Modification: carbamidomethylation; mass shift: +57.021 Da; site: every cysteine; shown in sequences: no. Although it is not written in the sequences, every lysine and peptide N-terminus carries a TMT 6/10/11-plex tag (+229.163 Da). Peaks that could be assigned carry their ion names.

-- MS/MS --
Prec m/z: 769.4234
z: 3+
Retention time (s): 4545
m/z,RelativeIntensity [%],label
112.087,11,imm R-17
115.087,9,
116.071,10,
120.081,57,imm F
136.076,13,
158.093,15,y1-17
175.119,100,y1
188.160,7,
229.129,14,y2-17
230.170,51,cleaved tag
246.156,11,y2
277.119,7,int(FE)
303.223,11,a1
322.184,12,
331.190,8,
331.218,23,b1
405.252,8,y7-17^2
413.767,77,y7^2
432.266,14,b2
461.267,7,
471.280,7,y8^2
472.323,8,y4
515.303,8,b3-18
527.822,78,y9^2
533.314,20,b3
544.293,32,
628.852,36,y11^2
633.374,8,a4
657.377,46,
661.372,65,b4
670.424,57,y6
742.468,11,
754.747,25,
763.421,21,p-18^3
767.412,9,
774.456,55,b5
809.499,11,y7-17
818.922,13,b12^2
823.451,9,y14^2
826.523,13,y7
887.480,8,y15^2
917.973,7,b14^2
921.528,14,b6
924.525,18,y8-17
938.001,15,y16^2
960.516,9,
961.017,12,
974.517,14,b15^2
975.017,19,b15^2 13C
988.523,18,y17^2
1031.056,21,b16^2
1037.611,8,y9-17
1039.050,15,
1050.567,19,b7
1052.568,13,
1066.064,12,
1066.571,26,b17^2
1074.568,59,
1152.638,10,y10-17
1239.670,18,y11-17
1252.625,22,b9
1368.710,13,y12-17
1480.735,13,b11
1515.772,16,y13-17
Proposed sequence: TTTQLFESDLDRPTLIAR [0.99]
Chemical formula: C98[13C]4H169N26[15N]O33 | Monoisotopic mass: 2305.2481 Da | Error: +0.1 ppm | Share of listed intensity explained: 78% | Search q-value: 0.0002 | Measured neutral mass: 2305.248 Da | Residues the ladder does not order: S8-D9, P13-T14

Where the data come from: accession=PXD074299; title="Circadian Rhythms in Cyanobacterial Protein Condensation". Sampled organism(s): Synechococcus elongatus PCC 7942 = FACHB-805. Proteins were cut into peptides with trypsin. Spectra were recorded on Orbitrap Fusion Lumos using HCD fragmentation.